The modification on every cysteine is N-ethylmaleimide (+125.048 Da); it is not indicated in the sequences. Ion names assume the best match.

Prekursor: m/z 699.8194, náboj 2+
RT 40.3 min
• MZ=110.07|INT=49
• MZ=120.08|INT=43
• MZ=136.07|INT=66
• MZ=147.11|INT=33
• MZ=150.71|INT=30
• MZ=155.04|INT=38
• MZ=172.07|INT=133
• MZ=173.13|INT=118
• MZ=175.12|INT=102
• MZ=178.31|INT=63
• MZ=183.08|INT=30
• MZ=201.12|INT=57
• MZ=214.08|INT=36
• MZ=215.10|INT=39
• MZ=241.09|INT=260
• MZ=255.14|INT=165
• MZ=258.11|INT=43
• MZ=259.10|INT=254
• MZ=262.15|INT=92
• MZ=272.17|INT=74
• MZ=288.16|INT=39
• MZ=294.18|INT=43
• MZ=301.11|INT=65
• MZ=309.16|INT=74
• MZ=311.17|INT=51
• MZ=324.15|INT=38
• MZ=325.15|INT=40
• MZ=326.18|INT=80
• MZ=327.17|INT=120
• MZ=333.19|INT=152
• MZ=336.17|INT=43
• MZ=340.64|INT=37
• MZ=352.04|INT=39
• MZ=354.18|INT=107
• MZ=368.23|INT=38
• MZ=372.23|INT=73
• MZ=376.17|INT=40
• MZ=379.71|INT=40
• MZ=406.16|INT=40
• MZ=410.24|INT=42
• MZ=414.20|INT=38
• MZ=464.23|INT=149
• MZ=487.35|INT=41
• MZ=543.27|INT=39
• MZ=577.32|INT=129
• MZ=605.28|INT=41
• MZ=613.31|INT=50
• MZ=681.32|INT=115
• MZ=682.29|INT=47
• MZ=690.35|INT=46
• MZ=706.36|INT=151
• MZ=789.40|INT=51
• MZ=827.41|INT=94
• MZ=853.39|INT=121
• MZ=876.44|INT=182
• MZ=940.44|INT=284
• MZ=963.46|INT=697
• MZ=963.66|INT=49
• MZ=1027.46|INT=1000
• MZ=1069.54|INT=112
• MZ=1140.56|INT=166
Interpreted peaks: 155.04 -> b2-17, 172.07 -> b2, 173.13 -> internal SI-28, 175.12 -> y1, 201.12 -> internal SI, 241.09 -> b3-18, 259.10 -> b3, 262.15 -> y2, 288.16 -> internal SIS, 333.19 -> y3, 354.18 -> b4-18, 464.23 -> y4, 577.32 -> y5, 605.28 -> y11-18^2, 706.36 -> y6, 789.40 -> y7-64, 853.39 -> y7, 940.44 -> y8, 963.46 -> y9-64, 1027.46 -> y9, 1140.56 -> y10
Hits:
1) GNSISSM(ox)ELMASR: 99%
Modified residues: oxidation on M7 | Theoretical neutral mass: 1397.6279 Da | Mass error: -2.6 ppm | Explained intensity: 63% | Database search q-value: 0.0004 | Measured neutral mass: 1397.624 Da

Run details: Species listed for the study: Yarrowia lipolytica and Rhodotorula toruloides. Conditions of this sample: strain: IFO0880; material: cells; method: label-free data-dependent acquisition, Orbitrap Fusion Lumos. The protein sample was treated with trypsin for digestion. Precursors were fragmented using HCD.